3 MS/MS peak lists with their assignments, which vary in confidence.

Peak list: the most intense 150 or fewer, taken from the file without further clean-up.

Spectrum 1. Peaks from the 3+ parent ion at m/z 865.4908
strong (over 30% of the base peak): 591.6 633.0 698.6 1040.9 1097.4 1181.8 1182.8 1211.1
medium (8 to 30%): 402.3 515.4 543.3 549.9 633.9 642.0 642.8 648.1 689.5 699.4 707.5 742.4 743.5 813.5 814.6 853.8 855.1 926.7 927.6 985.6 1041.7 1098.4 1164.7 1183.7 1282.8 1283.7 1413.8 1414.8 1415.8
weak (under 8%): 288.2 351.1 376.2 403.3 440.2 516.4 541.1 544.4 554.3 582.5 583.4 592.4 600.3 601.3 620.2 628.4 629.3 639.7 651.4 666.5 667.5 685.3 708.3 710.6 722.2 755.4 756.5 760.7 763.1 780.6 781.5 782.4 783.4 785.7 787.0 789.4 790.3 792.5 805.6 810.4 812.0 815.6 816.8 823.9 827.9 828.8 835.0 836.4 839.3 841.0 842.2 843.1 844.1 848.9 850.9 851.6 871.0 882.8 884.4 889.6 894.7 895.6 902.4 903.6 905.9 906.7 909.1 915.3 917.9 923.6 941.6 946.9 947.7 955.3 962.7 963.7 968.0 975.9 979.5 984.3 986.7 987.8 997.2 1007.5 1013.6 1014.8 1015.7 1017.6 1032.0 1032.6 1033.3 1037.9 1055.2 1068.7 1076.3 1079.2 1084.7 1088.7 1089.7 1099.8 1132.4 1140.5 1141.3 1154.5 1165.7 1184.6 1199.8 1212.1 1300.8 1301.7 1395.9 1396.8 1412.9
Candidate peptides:
1) (tmt)-LSLPDN(deam)DLTTLPASIANLINLR, probability 0.90
Fragment assignments:
  288.2 y2
  402.3 y3
  515.4 y4
  628.4 y5
  742.4 y6
  813.5 y7
  926.7 y8
  1013.6 y9
  1084.7 y10
  1181.8 y11
  591.6 y11++
  648.1 y12++
  1395.9 y13
  698.6 y13++
  543.3 b3
  755.4 b5
  985.6 b7
  549.9 b8++
  1199.8 b9
  1300.8 b10
  1413.8 b11
  707.5 b11++
  1040.9 b18++
  1097.4 b19++
  1211.1 b21++
  1164.7 y11-NH3
  689.5 y13-H2O++
  1282.8 b10-H2O
  403.3 y3 iso1
  516.4 y4 iso1
  544.4 b3 iso1
  814.6 y7 iso1
  927.6 y8 iso1
  986.7 b7 iso1
  1014.8 y9 iso1
  1165.7 y11-NH3 iso1
  1182.8 y11 iso1
  1414.8 b11 iso1

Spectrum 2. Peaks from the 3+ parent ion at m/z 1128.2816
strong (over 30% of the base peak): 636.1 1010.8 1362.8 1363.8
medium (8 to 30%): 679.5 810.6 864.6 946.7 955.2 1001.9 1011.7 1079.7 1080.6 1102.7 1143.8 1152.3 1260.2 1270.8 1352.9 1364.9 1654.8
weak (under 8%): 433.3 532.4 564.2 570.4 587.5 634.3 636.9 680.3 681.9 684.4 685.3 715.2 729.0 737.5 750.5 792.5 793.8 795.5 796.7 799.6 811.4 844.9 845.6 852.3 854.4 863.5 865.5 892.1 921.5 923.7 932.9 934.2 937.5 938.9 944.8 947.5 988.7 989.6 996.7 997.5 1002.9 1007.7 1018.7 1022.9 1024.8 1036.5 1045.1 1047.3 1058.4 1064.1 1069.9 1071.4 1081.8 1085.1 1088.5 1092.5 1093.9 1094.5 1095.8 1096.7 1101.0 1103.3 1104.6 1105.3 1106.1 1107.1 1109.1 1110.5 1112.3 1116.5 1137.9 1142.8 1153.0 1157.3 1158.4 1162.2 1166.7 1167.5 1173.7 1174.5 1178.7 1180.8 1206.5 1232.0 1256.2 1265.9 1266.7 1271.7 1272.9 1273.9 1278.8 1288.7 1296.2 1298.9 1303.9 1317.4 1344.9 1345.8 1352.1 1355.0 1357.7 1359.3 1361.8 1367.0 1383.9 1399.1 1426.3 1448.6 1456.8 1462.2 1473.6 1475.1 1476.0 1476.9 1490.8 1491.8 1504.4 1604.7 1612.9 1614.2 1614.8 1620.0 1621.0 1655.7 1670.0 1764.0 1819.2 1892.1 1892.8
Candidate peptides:
1) (tmt)-K(tmt)YGGPPPDSVYSGQQPSVGTEIFVGK(tmt) at M+1, probability 0.75
2) (tmt)-K(tmt)YGGPPPDSVYSGQ(deam)QPSVGTEIFVGK(tmt), probability 0.10
The 1 Da shift has two readings: isotope or deamidation.
Fragment assignments for the leading candidate:
  433.3 y2
  532.4 y3
  679.5 y4
  792.5 y5
  921.5 y6
  1079.7 y8
  1178.7 y9
  1265.9 y10
  1362.8 y11
  1490.8 y12
  587.5 b1
  750.5 b2
  864.6 b4
  1270.8 b8
  636.1 b8++
  1620.0 b11
  1764.0 b13
  946.7 b14++
  1010.8 b15++
  1102.7 b17++
  1152.3 b18++
  1180.8 b19++
  1345.8 y11-NH3
  1001.9 b15-H2O++
  680.3 y4 iso1
  865.5 b4 iso1
  1080.6 y8 iso1
  1266.7 y10 iso1
  1271.7 b8 iso1
  1363.8 y11 iso1
  1491.8 y12 iso1
  1621.0 b11 iso1

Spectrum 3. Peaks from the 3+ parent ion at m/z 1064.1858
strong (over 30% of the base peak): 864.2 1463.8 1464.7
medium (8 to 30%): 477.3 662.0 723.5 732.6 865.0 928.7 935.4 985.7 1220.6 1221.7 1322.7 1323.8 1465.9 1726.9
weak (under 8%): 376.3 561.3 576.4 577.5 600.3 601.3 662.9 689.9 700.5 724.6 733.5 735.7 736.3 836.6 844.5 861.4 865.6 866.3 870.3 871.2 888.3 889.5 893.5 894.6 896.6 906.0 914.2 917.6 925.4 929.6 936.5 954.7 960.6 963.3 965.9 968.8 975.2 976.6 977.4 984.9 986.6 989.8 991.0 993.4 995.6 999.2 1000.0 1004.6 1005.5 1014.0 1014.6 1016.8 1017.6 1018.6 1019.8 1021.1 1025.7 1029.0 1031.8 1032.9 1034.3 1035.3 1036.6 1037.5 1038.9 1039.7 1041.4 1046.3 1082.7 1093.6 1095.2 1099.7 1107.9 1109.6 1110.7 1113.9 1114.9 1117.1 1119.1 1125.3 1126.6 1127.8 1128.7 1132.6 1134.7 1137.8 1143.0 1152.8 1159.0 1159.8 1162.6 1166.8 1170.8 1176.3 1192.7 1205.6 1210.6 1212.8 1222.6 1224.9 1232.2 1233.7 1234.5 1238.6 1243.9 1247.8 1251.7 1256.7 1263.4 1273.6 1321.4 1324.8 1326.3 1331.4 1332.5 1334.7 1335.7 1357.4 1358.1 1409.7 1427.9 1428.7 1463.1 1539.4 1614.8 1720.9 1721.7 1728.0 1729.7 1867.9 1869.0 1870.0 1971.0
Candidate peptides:
1) (tmt)-ALGFDMAEGVNEPC(cam)FPGDC(cam)GIFVTK(tmt) at M+1, probability 0.85
2) (tmt)-ALGFDMAEGVN(deam)EPC(cam)FPGDC(cam)GIFVTK(tmt), probability 0.15
The 1 Da shift has two readings: isotope or deamidation.
Fragment assignments for the leading candidate:
  376.3 y1
  477.3 y2
  576.4 y3
  723.5 y4
  836.6 y5
  893.5 y6
  1322.7 y10
  662.0 y10++
  1726.9 y13
  864.2 y13++
  928.7 y14++
  985.7 y15++
  935.4 b7
  1220.6 b10
  1334.7 b11
  1463.8 b12
  732.6 b12++
  1867.9 b15
  724.6 y4 iso1
  894.6 y6 iso1
  936.5 b7 iso1
  1221.7 b10 iso1
  1323.8 y10 iso1
  1335.7 b11 iso1
  1464.7 b12 iso1
  1728.0 y13 iso1
  1869.0 b15 iso1

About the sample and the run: Sample organism: Homo sapiens. Proximity-labeling proteomics compared the interaction partners of the closely related G protein subunits Gαi1 and Gαi2 to explain why Gαi1 engages targets such as PDZ-RhoGEF more strongly. Labeled proteins were digested on bead, multiplexed with TMT 11-plex and fractionated, so each run mixes all conditions. Protease used: trypsin. Instrument: Orbitrap Fusion (fragmentation by CID). The fragment scans are low resolution (about ±0.5 m/z).